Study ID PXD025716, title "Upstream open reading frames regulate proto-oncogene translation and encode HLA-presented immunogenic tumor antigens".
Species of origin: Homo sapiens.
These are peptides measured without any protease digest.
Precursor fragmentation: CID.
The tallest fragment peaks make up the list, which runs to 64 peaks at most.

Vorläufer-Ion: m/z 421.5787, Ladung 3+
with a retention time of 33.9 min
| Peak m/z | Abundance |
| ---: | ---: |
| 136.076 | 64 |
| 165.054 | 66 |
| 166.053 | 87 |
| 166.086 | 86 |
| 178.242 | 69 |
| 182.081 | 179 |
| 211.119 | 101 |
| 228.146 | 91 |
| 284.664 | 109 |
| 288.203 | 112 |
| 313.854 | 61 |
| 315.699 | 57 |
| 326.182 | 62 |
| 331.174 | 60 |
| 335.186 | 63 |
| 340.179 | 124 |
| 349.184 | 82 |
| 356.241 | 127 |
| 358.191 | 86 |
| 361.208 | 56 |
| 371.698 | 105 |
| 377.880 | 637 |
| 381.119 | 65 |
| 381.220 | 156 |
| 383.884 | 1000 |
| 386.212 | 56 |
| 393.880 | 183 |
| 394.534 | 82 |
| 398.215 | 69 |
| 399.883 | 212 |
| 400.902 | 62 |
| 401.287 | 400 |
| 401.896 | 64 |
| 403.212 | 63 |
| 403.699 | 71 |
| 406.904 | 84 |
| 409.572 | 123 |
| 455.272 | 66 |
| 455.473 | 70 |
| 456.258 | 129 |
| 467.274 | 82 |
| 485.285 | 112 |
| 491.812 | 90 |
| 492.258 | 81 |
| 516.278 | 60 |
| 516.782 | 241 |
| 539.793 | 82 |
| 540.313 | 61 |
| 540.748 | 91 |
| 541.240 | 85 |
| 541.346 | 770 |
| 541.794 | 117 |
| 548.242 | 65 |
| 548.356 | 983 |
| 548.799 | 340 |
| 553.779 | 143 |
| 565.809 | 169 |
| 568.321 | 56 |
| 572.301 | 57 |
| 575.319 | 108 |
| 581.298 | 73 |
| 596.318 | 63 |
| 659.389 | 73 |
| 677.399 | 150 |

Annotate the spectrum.
b2-NH3 = 211.119, b2 = 228.146, b5-H2O++ = 284.664, y2 = 288.203, b6-H2O++ = 349.184, b3 = 356.241, b6++ = 358.191, y3 = 401.287, b4-H2O = 467.274, b4 = 485.285, y4 = 548.356, b5-H2O = 568.321, y5-H2O = 659.389, y5 = 677.399

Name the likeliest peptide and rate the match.
ARKETEFLRL
Confidence in the match: 99%

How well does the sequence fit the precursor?
From the calculated m/z, 421.5787, an error of 0.0 ppm follows.

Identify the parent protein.
Serine/threonine-protein kinase 38 (STK38, Q15208), residues 70 to 79 (other genes whose proteins hold it: 1).